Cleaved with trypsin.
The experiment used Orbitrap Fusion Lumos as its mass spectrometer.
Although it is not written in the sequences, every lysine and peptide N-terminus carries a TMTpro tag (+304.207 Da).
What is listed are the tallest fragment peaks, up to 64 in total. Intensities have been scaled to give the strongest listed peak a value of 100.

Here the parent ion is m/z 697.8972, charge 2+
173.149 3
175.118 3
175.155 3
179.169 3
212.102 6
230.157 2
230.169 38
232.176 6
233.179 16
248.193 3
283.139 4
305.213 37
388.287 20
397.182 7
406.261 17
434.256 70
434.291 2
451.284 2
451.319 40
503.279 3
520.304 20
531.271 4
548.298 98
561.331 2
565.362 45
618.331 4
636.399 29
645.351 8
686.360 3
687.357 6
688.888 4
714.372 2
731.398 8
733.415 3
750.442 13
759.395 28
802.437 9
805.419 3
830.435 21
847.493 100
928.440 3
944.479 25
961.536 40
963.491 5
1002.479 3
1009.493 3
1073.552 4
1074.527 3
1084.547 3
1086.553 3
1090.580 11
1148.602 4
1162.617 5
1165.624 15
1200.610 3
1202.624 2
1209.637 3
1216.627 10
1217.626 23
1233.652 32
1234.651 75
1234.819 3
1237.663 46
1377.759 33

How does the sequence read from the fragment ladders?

With a charge of 2+, the precursor at m/z 697.8972 amounts to 1393.780 Da as a neutral molecule.

Start at 19.018 (water plus a proton) and follow the y series from the C-terminus:
y1 451.319: +432.301 = K(+304.21)
y2 565.362: +114.043 = N
y3 636.399: +71.037 = A
y4 750.442: +114.043 = N
y5 847.493: +97.051 = P
y6 961.536: +114.043 = N
Mass difference, last y ion to MH+: 433.25 = E with the terminal +304.21

b ions read from the N-terminal end; the starting point is a proton (1.007):
b1 434.256: +433.249 = E with the terminal +304.21
b2 548.298: +114.042 = N
b3 645.351: +97.053 = P
b4 759.395: +114.044 = N
b5 830.435: +71.040 = A
b6 944.479: +114.044 = N
Last b -> MH+ - H2O (whole peptide): 432.30 = K(+304.21)

Sequence matched: ENPNANK (theoretical mass 1393.781 Da).

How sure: very high
Fragment annotation: 451.319 = y1, 565.362 = y2, 636.399 = y3, 750.442 = y4, 847.493 = y5, 961.536 = y6, 434.256 = b1, 548.298 = b2, 645.351 = b3, 759.395 = b4, 830.435 = b5, 944.479 = b6, 434.291 = y1-NH3, 733.415 = y4-NH3, 531.271 = b2-NH3, 406.261 = a1, 520.304 = a2, 731.398 = a4, 802.437 = a5, 688.888 = p-H2O^2, 212.102 = internal-NP, 283.139 = internal-PNA, 397.182 = internal-NPNA, 305.213 = whole tag